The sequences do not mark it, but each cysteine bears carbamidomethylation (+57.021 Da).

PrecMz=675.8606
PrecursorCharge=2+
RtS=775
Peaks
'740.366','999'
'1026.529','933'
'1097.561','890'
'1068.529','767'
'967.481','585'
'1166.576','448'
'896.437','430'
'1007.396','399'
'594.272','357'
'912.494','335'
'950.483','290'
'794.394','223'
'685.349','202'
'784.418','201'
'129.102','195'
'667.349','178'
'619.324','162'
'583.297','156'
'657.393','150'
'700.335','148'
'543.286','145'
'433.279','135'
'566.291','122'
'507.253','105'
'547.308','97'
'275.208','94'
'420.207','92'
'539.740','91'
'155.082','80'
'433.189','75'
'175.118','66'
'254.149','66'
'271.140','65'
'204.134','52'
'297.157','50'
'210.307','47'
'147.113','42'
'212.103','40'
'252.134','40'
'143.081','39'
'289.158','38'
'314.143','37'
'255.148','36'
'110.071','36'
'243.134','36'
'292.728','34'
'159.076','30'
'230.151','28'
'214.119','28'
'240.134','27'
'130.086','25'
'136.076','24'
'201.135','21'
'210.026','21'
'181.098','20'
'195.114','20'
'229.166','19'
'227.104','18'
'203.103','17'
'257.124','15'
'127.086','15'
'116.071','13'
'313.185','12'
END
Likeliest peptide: GPVAGGQVAAPAAER
Confidence: 99%
Close rivals: nothing close
PTMs: none | Formula: C57H95N19O19 | Calculated monoisotopic mass: 1349.7052 Da | Mass error: +1.1 ppm | Matched intensity: 31% | Bond coverage: 8 of 14 | Protein: NAD(+) kinase (CHLRE_10g431650v5, A0A2K3D9W9) | Protein positions: 614-628 | Order not fixed by the main ion series: G1-P2, P11-E14
Matched peaks:
175.118	y1 +R
543.286	y5
685.349	y7 +AA
784.418	y8 +V
912.494	y9 +Q
1026.529	y11 +GG
1097.561	y12 +A
155.082	b2 +GP
254.149	b3 +V
127.086	a2
667.349	prec-NH3++
240.134	internal-AAP
314.143	internal-AGGQ

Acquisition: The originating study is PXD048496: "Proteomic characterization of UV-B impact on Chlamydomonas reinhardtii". The biological source of the sample is Chlamydomonas reinhardtii. Experimental condition: material: cells, membrane-enriched pellet; treatment: control (UV-B blocked); time: 16 h; medium: High Salt Medium. Protein cleavage by trypsin. For these measurements the instrument was Q Exactive HF.